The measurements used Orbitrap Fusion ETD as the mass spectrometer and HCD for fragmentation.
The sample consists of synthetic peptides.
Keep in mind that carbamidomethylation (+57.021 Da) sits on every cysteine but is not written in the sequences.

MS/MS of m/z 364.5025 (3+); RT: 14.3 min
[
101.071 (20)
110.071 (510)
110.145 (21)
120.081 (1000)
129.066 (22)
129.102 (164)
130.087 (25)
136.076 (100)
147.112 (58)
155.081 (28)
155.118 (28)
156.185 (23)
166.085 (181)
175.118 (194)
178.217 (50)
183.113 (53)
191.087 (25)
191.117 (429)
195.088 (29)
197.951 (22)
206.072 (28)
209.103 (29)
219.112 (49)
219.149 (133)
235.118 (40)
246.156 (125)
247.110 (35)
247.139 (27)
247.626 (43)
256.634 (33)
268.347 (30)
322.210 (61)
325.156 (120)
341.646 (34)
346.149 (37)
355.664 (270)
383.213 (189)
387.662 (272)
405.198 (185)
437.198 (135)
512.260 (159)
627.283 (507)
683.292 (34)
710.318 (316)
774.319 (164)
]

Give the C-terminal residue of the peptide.
R = arginine.

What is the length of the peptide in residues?
9 residues long.

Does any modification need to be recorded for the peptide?
Yes, the peptide bears oxidation on M4.

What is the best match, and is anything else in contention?
1. AFVM[Oxidation]DEHAR (almost certain)

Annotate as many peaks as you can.
y1 = 175.118, y2 = 246.156, y3 = 383.213, y4 = 512.260, y4++ = 256.634, y5 = 627.283, y6 = 774.319, y6++ = 387.662, y7++ = 437.198, b2 = 219.112, y4-H2O++ = 247.626, y6-CH4SO = 710.318, y6-CH4SO++ = 355.664, y7-CH4SO++ = 405.198, a2 = 191.117, int HA = 209.103, int FV-CO = 219.149, int VM[Oxidation] = 247.110, int FV = 247.139, imm H = 110.071, imm F = 120.081

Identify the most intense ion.
The signal at m/z 120.081 corresponds to imm F, namely the immonium ion of phenylalanine.

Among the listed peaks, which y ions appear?
y1, y2, y3, y4, y5, y6 and y7.

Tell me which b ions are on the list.
b2.